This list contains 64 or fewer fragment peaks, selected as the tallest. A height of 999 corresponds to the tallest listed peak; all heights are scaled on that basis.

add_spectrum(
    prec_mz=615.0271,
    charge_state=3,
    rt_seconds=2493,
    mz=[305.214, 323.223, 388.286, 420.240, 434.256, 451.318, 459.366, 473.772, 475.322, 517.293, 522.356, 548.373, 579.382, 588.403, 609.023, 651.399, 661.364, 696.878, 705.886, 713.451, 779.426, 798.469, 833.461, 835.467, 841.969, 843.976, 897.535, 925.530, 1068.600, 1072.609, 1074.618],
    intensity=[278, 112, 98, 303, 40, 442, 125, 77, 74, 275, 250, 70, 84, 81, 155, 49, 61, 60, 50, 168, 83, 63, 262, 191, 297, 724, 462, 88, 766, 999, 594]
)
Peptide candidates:
* (tmtpro)-DRVRDVFEAK(tmtpro): 99%
Mods: a TMTpro tag on the N-terminus and a TMTpro tag on K10 | Formula: C69[13C]14H137N19[15N]4O23 | Theoretical neutral mass: 1842.0609 Da | Error: -0.8 ppm | Bond coverage: 6 of 9 | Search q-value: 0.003 | Protein: Inosine-5'-monophosphate dehydrogenase 2 (IMPDH2, P12268) | Protein positions: 125-134 | Protein's organism: Homo sapiens
What each peak is:
y1	451.318
y2	522.356
y3	651.399
y4	798.469
y5	897.535
b1	420.240
b5++	473.772
b8++	661.364
b9++	696.878
precursor-H2O+++	609.023
whole tag	305.214

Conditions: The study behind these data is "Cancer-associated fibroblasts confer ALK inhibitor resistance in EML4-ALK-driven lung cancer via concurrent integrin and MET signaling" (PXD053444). Derived from Homo sapiens. Conditions of this sample: run type: fraction series; extract: whole proteome (no phospho-enrichment); tmt channels: vehicle (DMSO) or ALK inhibitor (AL1), monoculture or coculture with fibroblasts, 4 replicates each; fraction: 15. Protease: trypsin. Data were collected on Q Exactive.